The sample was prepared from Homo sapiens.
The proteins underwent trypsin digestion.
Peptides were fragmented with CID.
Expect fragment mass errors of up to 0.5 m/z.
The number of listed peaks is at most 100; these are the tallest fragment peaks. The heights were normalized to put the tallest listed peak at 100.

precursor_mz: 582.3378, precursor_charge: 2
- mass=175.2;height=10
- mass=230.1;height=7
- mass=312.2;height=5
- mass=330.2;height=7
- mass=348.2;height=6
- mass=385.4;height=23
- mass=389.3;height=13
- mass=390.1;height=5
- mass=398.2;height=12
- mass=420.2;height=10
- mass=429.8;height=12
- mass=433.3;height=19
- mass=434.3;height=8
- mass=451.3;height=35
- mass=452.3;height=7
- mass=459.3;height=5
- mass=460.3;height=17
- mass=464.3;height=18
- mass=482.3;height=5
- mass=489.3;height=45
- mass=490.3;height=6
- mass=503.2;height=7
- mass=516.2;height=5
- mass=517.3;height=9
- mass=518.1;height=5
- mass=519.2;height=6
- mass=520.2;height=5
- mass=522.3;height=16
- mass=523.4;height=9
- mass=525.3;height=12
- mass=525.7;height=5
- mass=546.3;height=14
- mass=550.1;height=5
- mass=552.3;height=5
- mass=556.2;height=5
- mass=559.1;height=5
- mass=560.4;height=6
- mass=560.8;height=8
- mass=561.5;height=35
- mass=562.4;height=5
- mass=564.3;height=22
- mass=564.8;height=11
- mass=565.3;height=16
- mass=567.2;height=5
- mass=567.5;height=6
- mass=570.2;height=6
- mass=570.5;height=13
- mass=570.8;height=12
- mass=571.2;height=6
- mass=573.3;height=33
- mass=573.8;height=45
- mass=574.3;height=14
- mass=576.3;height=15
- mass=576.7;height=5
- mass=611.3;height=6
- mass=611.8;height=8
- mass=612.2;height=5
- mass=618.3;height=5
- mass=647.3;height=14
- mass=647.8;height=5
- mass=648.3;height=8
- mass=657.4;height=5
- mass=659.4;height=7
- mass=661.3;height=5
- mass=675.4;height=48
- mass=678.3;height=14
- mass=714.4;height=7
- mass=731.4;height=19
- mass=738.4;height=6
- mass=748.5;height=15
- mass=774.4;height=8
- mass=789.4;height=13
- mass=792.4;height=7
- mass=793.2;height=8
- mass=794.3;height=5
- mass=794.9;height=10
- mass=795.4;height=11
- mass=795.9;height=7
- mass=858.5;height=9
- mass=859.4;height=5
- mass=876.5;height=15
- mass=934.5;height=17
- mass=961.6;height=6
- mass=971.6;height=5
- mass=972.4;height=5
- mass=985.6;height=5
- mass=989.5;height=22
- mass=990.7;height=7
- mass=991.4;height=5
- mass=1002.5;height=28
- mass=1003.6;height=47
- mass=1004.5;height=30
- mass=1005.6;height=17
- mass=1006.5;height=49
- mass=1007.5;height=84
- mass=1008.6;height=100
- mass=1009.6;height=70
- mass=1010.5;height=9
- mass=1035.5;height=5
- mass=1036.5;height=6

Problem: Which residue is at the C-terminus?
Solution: R (arginine).

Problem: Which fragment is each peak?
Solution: 175.2 -> y1 | 489.3 -> y4 | 618.3 -> y5 | 731.4 -> y6 | 433.3 -> b1 | 546.3 -> b2 | 675.4 -> b3 | 789.4 -> b4 | 876.5 -> b5 | 989.5 -> b6 | 714.4 -> y6-NH3 | 657.4 -> b3-H2O | 858.5 -> b5-H2O | 971.6 -> b6-H2O | 647.3 -> a3 | 961.6 -> a6 | 573.3 -> prec-H2O(2+) | 490.3 -> y4+i | 990.7 -> b6+i

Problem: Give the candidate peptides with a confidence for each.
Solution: [+304.2071]-QLENSLR
Probability: 98%
Other contenders: none

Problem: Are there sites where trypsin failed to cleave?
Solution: It has none.

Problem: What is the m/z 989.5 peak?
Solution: For m/z 989.5, the assignment is b6: the first 6 residues (QLENSL), charge 1+.

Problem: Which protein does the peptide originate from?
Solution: Ribosomal biogenesis protein LAS1L (LAS1L, Q9Y4W2), residues 188 to 194.